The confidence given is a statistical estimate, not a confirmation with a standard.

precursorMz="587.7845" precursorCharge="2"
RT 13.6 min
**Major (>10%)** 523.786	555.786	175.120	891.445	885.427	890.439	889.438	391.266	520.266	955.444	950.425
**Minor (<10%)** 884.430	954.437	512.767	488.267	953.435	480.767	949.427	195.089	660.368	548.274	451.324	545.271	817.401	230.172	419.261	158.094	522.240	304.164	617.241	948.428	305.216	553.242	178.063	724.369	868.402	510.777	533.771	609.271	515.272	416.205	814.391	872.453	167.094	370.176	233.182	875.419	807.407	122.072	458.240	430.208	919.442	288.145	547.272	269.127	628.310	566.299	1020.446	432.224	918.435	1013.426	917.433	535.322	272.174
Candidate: (tmtpro)-NM(ox)SAM(ox)ER - 90%
Formula: C39[13C]7H80N12[15N]2O17S2; Monoisotopic mass: 1173.5443 Da; Precursor error: +8.6 ppm; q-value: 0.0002; Organism: Mus musculus; Precursor neutral mass: 1173.554 Da
Matched peaks:
  158.094 y1-NH3
  175.120 y1
  304.164 y2
  305.216 whole tag
  391.266 a1
  419.261 b1
  458.240 y4-CH4SO
  522.240 y4
  545.271 y5-CH4SO
  555.786 precursor-CH4SO 2+
  566.299 b2
  609.271 y5
  660.368 b4-CH4SO
  724.369 b4
  807.407 b5-CH4SO

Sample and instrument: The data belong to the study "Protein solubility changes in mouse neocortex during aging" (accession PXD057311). The sample under study is from Mus musculus. Sample conditions: run type: fraction series; material: neocortex; fraction: basic pH fraction 42. Cleavage enzyme: trypsin. The instrument was Orbitrap Exploris 480, and the fragmentation method was HCD.